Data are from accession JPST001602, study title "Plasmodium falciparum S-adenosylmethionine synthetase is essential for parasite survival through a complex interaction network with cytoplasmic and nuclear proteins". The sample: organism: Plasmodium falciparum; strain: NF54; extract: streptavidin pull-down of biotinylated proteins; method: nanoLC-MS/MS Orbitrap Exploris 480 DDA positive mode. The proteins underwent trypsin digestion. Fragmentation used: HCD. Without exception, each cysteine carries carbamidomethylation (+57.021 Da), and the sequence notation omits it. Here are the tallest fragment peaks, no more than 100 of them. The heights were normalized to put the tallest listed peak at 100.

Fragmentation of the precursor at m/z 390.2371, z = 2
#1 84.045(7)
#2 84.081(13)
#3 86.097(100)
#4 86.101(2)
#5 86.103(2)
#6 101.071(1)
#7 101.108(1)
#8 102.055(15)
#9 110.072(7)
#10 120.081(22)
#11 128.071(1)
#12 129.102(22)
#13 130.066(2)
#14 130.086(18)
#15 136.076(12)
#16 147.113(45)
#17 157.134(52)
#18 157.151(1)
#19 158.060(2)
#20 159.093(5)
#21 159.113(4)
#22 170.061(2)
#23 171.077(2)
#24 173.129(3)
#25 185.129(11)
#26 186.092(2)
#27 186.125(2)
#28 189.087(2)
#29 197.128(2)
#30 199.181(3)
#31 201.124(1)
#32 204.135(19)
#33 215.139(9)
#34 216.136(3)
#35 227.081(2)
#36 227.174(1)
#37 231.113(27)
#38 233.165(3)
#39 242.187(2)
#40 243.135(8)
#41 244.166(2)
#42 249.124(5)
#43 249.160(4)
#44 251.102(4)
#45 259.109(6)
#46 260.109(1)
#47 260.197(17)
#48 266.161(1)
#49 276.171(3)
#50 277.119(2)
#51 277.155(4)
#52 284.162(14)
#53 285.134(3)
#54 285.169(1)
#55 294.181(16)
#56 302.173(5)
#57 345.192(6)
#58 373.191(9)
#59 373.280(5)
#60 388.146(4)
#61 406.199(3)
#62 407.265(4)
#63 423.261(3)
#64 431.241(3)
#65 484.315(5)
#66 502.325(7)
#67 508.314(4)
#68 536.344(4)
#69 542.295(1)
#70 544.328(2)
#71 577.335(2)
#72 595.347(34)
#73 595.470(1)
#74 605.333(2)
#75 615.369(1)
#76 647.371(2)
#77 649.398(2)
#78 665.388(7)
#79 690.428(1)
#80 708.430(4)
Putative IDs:
  ALSTLFK (confidence 0.99)
Modified residues: none
Chemical formula: C37H62N8O10
Calculated monoisotopic mass: 778.4589 Da
Precursor mass error: +1.0 ppm
Share of listed intensity explained: 61%
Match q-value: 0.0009
Precursor neutral mass: 778.460 Da
Order taken from the database: none
Fragment ions:
147.11	y1
294.18	y2
407.27	y3
508.31	y4
595.35	y5
708.43	y6
185.13	b2
129.10	y1-18
130.09	y1-17
276.17	y2-18
277.16	y2-17
577.34	y5-18
157.13	a2
244.17	a3
171.08	internal ST-18
173.13	internal LS-28
189.09	internal ST
197.13	internal TL-18
201.12	internal LS
215.14	internal TL
284.16	internal LST-18
302.17	internal LST
84.08	imm(K-17)
86.10	imm(L/I)
101.11	imm(K)
120.08	imm(F)